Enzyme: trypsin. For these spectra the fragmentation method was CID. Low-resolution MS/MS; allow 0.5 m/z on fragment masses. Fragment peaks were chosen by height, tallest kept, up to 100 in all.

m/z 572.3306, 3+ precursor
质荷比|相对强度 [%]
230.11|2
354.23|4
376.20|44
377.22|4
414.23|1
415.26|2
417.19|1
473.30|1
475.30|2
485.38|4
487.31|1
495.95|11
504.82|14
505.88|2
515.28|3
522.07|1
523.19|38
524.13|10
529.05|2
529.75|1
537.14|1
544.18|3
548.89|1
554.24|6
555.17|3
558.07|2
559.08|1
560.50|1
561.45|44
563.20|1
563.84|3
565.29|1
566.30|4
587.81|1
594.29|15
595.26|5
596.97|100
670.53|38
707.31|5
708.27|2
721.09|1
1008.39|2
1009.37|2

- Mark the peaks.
  376.20	y_1
523.19	y_2
594.29	y_3
707.31	y_4
354.23	y_4++
1008.39	b_7
504.82	b_7++
561.45	b_8++
596.97	b_9++
670.53	b_10++
495.95	b_7-H2O++
566.30	p-H2O+++
377.22	y_1 isotope
524.13	y_2 isotope
595.26	y_3 isotope
708.27	y_4 isotope

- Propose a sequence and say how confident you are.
  (tmt)-QESFSSILAFK(tmt) (high, 99%)